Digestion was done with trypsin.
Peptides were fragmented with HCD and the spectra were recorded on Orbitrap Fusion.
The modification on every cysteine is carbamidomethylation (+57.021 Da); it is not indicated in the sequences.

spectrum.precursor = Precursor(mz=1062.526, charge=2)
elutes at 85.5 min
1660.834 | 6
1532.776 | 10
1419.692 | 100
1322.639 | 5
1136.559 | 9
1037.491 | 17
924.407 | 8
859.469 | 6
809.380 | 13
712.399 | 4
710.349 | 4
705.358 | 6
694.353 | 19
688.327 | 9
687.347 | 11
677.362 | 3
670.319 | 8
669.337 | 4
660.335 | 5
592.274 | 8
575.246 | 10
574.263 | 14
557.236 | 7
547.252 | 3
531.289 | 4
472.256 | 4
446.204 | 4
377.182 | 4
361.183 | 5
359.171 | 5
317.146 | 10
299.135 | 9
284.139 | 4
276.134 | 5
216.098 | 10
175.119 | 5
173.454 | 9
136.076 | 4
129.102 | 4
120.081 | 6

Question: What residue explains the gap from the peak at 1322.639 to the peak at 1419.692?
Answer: The spacing of 97.053 matches proline (P), whose residue mass is 97.053.

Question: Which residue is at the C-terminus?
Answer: R, arginine.

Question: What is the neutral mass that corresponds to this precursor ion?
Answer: M = (m/z − 1.00728) × 2 = 2123.037 Da.

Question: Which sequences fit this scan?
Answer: TNTFGALPWVLDDYGIGER (prob. 0.99)

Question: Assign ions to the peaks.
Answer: 175.119 -> y(1), 361.183 -> y(3), 531.289 -> y(5), 694.353 -> y(6), 809.380 -> y(7), 924.407 -> y(8), 1037.491 -> y(9), 1136.559 -> y(10), 1322.639 -> y(11), 1419.692 -> y(12), 710.349 -> y(12)++, 1532.776 -> y(13), 1660.834 -> y(15), 216.098 -> b(2), 317.146 -> b(3), 592.274 -> b(6), 705.358 -> b(7), 299.135 -> b(3)-H2O, 446.204 -> b(4)-H2O, 574.263 -> b(6)-H2O, 575.246 -> b(6)-NH3, 687.347 -> b(7)-H2O, 688.327 -> b(7)-NH3, 677.362 -> a(7), 276.134 -> internal FGA, 284.139 -> internal PW, 377.182 -> internal TFGA, 120.081 -> immonium F, 136.076 -> immonium Y

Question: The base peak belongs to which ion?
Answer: m/z 1419.692 is due to y(12), that is, the last 12 residues (PWVLDDYGIGER), charge 1+.

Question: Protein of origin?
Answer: Methionine synthase (SMUL_2129, A0AA86APA2, Sulfurospirillum multivorans), residues 68 to 86.

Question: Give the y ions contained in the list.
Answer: y1, y3, y5, y6, y7, y8, y9, y10, y11, y12, y13 and y15.

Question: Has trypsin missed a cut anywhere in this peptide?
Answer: Zero missed sites.